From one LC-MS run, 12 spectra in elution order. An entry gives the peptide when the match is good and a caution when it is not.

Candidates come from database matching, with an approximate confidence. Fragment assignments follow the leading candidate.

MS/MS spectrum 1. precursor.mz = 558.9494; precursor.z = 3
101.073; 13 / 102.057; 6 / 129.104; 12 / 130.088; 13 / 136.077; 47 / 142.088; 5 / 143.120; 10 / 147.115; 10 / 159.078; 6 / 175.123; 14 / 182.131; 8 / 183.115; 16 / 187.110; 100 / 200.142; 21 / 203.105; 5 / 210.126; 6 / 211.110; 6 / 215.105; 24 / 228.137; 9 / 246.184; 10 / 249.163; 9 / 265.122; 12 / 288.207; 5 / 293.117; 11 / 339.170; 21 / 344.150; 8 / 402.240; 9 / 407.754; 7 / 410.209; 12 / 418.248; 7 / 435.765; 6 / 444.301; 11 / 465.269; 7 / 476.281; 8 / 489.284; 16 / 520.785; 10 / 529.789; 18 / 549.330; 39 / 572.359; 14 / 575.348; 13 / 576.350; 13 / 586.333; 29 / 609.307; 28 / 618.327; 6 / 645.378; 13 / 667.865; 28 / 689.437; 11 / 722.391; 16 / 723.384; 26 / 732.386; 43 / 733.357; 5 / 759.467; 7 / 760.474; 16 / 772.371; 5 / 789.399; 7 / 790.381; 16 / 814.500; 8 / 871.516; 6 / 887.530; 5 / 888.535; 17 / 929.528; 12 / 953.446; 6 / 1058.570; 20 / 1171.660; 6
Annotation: 175.12 y1, 418.25 y4, 489.28 y5, 618.33 y6, 733.36 y7, 790.38 y8, 953.45 y9, 609.31 b6, 722.39 b7, 772.37 y8-H2O, 102.06 imm(E), 136.08 imm(Y)
Hits:
* HIDTAAIYGN[+0.9840]EASVGR: 0.90

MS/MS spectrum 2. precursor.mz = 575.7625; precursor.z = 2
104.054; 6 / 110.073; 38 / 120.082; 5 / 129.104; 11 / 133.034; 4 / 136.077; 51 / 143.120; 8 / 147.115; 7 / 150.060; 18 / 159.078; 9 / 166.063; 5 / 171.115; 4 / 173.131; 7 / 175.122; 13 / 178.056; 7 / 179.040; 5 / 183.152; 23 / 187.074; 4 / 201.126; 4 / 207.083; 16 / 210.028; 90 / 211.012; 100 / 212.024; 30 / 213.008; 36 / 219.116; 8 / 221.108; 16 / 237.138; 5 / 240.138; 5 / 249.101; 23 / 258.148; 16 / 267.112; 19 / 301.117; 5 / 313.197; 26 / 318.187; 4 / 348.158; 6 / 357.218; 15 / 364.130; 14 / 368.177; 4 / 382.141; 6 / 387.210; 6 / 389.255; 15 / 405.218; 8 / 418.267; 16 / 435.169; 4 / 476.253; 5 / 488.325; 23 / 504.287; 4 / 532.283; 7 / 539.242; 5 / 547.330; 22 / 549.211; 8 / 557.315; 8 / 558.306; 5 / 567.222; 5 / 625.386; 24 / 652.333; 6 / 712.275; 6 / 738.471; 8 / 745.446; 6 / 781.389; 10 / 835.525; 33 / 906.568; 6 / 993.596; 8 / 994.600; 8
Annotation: 150.06 y1, 207.08 y2, 368.18 b3, 539.24 b5, 652.33 b6, 104.05 imm(M), 110.07 imm(H), 136.08 imm(Y)
Hits:
* MVHNGIEYGM: 0.80

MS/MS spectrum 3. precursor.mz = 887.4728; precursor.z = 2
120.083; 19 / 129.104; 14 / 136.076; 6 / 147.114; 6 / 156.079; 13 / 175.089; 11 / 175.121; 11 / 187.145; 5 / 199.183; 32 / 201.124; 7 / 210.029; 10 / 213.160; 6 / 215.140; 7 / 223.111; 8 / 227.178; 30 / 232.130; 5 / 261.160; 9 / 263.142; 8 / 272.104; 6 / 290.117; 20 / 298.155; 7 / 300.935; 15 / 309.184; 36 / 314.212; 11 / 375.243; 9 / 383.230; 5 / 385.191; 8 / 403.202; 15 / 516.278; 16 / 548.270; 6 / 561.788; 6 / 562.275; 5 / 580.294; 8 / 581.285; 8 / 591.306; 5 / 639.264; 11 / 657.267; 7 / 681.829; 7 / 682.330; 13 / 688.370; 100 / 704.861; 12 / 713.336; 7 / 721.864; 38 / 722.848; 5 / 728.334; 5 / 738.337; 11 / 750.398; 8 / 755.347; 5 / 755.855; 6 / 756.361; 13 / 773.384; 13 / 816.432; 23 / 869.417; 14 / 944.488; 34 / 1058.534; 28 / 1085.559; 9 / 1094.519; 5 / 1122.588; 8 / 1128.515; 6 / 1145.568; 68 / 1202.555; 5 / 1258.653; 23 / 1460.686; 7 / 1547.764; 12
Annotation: 175.12 y1, 375.24 y3, 688.37 y6, 816.43 y7, 944.49 y9, 1058.53 y10, 1145.57 y11, 1258.65 y12, 1547.76 y14, 227.18 b2, 314.21 b3, 721.86 y13-H2O++, 199.18 a2, 201.12 int LS, 272.10 int SW[+15.9949]-H2O, 290.12 int SW[+15.9949], 385.19 int LSW[+15.9949]-H2O, 403.20 int LSW[+15.9949]
Hits:
* ILSW[+15.9949]LSNGAQPSETVR: 0.90

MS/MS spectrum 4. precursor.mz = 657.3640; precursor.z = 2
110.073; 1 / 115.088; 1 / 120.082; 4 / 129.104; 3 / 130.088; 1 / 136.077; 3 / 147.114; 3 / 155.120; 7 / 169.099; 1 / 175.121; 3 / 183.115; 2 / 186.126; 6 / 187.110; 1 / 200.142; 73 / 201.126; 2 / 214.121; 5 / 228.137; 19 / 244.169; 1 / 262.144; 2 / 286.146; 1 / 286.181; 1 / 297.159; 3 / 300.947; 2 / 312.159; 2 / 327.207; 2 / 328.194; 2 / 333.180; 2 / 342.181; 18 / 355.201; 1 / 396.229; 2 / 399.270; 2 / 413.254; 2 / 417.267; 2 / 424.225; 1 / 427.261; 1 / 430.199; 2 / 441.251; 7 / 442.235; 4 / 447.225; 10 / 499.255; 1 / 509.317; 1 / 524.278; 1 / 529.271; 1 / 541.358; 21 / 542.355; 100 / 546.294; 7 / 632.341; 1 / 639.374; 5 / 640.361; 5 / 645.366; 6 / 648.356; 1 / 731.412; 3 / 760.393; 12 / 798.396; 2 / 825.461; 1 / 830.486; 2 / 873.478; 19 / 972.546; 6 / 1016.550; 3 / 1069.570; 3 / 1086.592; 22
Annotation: 147.11 y1, 262.14 y2, 333.18 y3, 447.23 y4, 546.29 y5, 645.37 y6, 760.39 y7, 873.48 y8, 972.55 y9, 1086.59 y10, 228.14 b2, 342.18 b3, 441.25 b4, 129.10 y1-H2O, 130.09 y1-NH3, 430.20 y4-NH3, 529.27 y5-NH3, 1069.57 y10-NH3, 424.23 b4-NH3, 200.14 a2, 413.25 a4, 648.36 precursor-H2O++, 186.13 int NV-CO, 214.12 int NV, 327.21 int INV, 427.26 int VLDV, 442.24 int NVLD
Hits:
* [+57.0215]-GINVLDVVNADK: 0.65

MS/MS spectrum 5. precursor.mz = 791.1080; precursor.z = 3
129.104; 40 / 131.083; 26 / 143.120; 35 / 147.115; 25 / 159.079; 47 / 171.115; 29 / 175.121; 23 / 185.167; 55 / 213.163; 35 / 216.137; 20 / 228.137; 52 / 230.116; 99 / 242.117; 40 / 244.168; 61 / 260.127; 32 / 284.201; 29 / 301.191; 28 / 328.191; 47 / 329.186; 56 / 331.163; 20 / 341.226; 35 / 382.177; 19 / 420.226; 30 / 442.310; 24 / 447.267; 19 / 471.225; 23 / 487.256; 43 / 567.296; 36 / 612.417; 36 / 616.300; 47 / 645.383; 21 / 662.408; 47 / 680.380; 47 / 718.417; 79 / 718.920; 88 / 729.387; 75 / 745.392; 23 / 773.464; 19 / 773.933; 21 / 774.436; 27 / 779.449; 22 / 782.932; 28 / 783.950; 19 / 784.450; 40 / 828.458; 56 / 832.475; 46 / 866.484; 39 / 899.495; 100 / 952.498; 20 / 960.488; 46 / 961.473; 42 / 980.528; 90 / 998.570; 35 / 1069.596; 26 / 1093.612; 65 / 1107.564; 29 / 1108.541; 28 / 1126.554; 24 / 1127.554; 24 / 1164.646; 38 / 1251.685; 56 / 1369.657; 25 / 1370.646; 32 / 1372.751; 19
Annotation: 147.12 y1, 244.17 y2, 487.26 y5, 616.30 y6, 729.39 y7, 828.46 y8, 899.50 y9, 998.57 y10, 1069.60 y11, 216.14 b2, 442.31 b4, 612.42 b6, 1372.75 b14, 129.10 y1-H2O, 242.12 int GTT-H2O, 260.13 int GTT, 284.20 int IIG, 329.19 int SAVA, 341.23 int AVAV
Hits:
* SKIIGIDLGTTN[+0.9840]SAVAVLEGGEPK isolated at M+1: 0.90

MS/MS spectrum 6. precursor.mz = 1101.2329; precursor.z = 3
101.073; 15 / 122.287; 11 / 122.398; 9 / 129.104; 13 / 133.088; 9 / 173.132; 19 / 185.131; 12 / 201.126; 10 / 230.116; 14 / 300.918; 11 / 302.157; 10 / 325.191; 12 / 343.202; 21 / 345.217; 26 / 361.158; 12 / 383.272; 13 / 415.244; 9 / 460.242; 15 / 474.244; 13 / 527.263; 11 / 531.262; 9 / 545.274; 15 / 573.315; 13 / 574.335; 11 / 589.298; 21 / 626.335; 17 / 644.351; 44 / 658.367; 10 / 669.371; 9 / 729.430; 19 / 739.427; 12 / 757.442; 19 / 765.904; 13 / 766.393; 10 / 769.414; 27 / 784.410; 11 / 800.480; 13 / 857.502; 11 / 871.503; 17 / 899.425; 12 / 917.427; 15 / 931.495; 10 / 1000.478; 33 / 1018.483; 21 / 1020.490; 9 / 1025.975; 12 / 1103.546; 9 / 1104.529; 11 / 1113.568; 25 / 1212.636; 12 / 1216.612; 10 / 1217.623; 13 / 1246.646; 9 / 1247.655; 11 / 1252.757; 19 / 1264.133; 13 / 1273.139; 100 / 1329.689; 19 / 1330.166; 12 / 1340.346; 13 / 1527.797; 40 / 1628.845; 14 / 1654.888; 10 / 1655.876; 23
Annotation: 669.37 y5, 784.41 y6, 899.43 y7, 1000.48 y8, 1113.57 y9, 1212.64 y10, 1527.80 y13, 1628.85 y14, 1273.14 y24++, 1329.69 y25++, 343.20 b3, 474.24 b4, 573.32 b5, 644.35 b6, 757.44 b7, 129.10 y1-H2O, 766.39 y6-H2O, 1264.13 y24-H2O++, 325.19 b3-H2O, 626.34 b6-H2O, 739.43 b7-H2O, 173.13 int VT-CO, 185.13 int AI, 201.13 int VT, 230.12 int TQ, 302.16 int MVA, 361.16 int TQM, 415.24 int MVAI, 101.07 imm(Q)
Hits:
* LTQMVAIPTTSGTGSEVTPFAVITDDQTH[+57.0215]VK: 0.35

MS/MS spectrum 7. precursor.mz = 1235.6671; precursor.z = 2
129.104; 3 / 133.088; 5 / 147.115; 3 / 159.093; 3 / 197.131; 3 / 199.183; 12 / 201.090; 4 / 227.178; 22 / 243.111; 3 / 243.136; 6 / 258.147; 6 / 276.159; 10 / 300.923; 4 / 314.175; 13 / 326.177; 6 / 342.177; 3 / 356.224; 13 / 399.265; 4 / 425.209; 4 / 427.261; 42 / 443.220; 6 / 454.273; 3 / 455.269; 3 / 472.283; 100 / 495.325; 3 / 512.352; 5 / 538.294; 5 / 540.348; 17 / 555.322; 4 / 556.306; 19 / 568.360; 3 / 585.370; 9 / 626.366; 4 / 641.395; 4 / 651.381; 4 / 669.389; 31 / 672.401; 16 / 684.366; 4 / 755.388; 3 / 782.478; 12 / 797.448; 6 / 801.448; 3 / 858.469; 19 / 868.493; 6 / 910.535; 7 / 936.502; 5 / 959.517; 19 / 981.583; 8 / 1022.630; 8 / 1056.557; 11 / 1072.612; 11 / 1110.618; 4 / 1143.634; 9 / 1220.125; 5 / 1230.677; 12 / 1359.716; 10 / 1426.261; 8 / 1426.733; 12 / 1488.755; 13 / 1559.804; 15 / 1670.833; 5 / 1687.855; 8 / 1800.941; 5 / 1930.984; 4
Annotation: 147.12 y1, 276.16 y2, 472.28 y4, 585.37 y5, 672.40 y6, 801.45 y7, 858.47 y8, 959.52 y9, 1072.61 y10, 1143.63 y11, 1230.68 y12, 1359.72 y13, 1488.76 y14, 1559.80 y15, 1687.86 y16, 1800.94 y17, 227.18 b2, 356.22 b3, 427.26 b4, 540.35 b5, 669.39 b6, 782.48 b7, 910.54 b8, 981.58 b9, 1110.62 b10, 129.10 y1-H2O, 258.15 y2-H2O, 454.27 y4-H2O, 1670.83 y16-NH3, 651.38 b6-H2O, 199.18 a2, 399.27 a4, 512.35 a5, 641.40 a6, 197.13 int PV, 201.09 int EA, 243.14 int IE, 314.18 int IEA, 326.18 int PVE, 443.22 int EAIE
Hits:
* LIEAIELQAEESALTGESLPVEK isolated at M+1: 0.99

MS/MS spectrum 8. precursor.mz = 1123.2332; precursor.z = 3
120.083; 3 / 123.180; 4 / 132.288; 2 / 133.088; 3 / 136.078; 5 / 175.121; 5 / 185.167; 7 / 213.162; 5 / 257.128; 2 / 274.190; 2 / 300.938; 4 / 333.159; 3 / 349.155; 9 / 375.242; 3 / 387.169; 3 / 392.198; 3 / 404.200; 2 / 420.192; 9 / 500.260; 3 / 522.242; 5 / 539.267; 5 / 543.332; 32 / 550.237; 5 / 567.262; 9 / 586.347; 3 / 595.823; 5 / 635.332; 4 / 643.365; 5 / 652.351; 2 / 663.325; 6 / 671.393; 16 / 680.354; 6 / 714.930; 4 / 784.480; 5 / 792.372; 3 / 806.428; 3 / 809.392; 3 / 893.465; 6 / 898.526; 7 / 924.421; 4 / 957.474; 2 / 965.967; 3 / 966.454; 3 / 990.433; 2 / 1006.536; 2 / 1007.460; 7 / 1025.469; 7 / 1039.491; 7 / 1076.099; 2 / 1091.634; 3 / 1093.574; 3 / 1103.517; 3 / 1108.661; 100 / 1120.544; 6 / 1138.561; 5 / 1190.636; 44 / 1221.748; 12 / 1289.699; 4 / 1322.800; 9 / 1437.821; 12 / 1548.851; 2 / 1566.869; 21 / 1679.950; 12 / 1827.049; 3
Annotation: 586.35 y5, 643.37 y6, 806.43 y7, 893.47 y8, 1006.54 y9, 1093.57 y10, 1190.64 y11, 595.82 y11++, 1289.70 y12, 213.16 b2, 965.97 b18++, 1039.49 b19++, 185.17 a2, 120.08 imm(F), 136.08 imm(Y)
Hits:
* LVESAGAEYLHIDVM[+15.9949]DGNFVPSISYGPGWVK isolated at M+1: 0.85

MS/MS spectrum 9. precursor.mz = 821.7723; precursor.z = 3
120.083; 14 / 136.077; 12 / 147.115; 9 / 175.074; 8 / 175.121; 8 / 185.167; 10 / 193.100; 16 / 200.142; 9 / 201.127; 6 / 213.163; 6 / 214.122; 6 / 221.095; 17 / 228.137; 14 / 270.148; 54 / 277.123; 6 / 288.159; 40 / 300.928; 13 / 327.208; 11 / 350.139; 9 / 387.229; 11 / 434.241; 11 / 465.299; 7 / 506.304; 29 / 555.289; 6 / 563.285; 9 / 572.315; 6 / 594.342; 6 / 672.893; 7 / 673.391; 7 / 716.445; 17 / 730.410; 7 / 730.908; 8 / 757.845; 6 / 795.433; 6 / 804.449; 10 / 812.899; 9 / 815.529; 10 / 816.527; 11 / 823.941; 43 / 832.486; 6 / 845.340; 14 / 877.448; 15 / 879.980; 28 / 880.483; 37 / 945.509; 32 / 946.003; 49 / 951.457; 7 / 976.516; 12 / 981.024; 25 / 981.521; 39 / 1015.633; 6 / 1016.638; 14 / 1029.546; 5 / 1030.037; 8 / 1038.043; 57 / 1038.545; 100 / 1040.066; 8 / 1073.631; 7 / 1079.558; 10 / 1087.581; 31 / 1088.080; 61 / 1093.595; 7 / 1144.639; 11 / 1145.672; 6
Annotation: 175.12 y1, 434.24 y4, 563.29 y5, 877.45 y8, 976.52 y9, 672.89 y12++, 730.41 y13++, 879.98 y16++, 945.51 y17++, 981.02 y18++, 1038.04 y19++, 1087.58 y20++, 175.07 b2, 288.16 b3, 387.23 b4, 572.32 b6, 270.15 b3-H2O, 555.29 b6-NH3, 327.21 int IVN, 673.39 y12++ iso1, 730.91 y13++ iso1, 880.48 y16++ iso1, 946.00 y17++ iso1, 981.52 y18++ iso1, 1038.55 y19++ iso1, 1088.08 y20++ iso1
Hits:
* SSIVNAMLGEDRVIVSNIEGTTR isolated at M+2: 0.98

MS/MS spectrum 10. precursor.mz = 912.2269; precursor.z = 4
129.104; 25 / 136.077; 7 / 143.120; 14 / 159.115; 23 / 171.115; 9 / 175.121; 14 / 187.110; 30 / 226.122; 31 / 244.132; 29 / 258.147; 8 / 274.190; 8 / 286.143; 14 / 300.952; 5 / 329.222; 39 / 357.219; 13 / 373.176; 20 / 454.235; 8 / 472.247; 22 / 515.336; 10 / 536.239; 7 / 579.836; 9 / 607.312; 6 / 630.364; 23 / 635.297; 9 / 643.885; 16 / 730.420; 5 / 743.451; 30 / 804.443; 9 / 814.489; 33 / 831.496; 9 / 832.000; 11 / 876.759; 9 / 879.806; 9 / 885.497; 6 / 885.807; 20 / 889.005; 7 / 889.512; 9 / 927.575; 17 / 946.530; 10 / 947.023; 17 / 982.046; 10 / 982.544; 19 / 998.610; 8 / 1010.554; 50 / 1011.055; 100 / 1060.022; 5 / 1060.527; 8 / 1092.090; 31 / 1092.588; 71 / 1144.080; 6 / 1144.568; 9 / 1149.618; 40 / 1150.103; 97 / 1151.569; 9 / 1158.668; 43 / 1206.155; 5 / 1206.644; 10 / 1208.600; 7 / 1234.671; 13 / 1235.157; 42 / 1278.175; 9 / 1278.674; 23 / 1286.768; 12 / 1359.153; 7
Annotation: 175.12 y1, 274.19 y2, 515.34 y4, 630.36 y5, 743.45 y6, 814.49 y7, 927.58 y8, 998.61 y9, 171.12 b2, 1060.02 b18++, 1144.08 b20++, 1208.60 b21++, 1359.15 b24++, 143.12 a2, 136.08 imm(Y), 1060.53 b18++ iso1
Hits:
* LGLDYVDIFYSHRPDPETPAEETALALDQLVR isolated at M+2: 0.90

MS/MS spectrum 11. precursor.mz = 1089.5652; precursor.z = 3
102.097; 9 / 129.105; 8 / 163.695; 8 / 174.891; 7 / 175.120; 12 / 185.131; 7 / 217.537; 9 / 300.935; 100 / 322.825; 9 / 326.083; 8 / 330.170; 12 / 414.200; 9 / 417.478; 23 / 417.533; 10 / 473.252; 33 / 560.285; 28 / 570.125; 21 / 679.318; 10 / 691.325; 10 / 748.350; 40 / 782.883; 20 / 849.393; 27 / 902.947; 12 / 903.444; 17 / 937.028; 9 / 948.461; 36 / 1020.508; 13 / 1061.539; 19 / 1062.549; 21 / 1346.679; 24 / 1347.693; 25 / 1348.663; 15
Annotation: 175.12 y1, 473.25 y4, 560.29 y5, 691.33 y6, 748.35 y7, 849.39 y8, 948.46 y9, 1061.54 y10, 1346.68 y13, 902.95 b18++, 903.44 b18++ iso1, 1062.55 y10 iso1, 1347.69 y13 iso1
Hits:
* DLGAAM[+15.9949]GAKPETLYELAGIGDLIVTGMSPNSR isolated at M+3: 0.90

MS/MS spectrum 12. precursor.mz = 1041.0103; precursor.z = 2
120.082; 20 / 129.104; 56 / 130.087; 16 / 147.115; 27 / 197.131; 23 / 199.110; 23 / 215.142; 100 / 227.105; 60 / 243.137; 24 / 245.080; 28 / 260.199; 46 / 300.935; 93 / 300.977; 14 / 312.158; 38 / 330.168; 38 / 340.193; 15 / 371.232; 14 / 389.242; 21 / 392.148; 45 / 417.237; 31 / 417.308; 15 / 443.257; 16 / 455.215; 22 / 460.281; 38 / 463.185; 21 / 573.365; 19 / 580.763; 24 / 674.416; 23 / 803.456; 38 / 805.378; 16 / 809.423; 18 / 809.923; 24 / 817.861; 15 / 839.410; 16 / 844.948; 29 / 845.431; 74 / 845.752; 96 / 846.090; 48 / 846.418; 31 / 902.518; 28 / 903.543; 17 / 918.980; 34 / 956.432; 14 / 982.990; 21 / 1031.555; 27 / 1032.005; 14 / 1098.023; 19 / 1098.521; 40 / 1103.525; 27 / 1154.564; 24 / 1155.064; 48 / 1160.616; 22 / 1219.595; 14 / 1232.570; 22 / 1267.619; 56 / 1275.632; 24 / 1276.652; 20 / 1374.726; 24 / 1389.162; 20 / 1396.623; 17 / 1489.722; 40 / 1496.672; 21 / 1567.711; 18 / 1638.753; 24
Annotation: 147.12 y1, 956.43 y8, 1103.53 y9, 1232.57 y10, 1496.67 y12, 1567.71 y13, 1638.75 y14, 330.17 b3, 443.26 b4, 129.10 y1-H2O, 130.09 y1-NH3, 312.16 b3-H2O, 1032.01 precursor-H2O++, 120.08 imm(F)
Hits:
* N[+0.9840]TLIAATYEFFNNEGFTK: 0.90

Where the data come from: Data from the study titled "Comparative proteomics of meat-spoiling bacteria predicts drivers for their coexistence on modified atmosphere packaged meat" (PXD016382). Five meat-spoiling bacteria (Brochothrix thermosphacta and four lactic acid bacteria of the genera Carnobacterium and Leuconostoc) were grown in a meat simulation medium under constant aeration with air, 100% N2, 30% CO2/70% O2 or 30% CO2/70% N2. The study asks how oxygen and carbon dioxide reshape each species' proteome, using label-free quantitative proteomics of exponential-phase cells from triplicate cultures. Digested with trypsin. Spectra were recorded on Q Exactive HF-X using HCD fragmentation.